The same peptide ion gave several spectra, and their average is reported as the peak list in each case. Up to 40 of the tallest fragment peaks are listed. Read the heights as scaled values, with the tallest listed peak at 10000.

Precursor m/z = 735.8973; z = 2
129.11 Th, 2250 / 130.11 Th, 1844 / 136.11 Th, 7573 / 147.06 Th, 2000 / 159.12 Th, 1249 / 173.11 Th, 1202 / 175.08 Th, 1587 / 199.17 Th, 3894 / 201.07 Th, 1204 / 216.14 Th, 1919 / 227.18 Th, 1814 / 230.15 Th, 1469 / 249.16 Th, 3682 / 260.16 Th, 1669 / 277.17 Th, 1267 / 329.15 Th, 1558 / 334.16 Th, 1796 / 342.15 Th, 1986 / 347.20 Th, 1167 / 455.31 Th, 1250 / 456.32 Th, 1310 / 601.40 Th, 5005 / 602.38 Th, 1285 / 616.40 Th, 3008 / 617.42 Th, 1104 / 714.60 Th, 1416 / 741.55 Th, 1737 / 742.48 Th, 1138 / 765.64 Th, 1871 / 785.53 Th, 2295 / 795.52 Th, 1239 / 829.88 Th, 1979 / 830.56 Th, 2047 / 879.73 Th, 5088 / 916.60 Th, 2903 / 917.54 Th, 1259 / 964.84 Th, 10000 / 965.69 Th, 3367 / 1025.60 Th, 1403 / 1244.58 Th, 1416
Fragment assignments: 147.06 [y1]; 260.16 [y2]; 601.40 [y5]; 714.60 [y6]; 785.53 [y7]; 916.60 [y8]; 1244.58 [y11]; 227.18 [b2]; 456.32 [b4]; 129.11 [y1-H2O]; 199.17 [a2]; 602.38 [y5 iso1]; 917.54 [y8 iso1]
Ranked matches:
1. LINDVMALPEDLK (very high, 99%)
Modified residues: none
Share of listed intensity explained: 31%
Order not fixed by the main ion series: N3-D4, P9-D11

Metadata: The sample was taken from Zea mays. Fragmentation was done with HCD. Fragment m/z values are accurate only to about 0.5.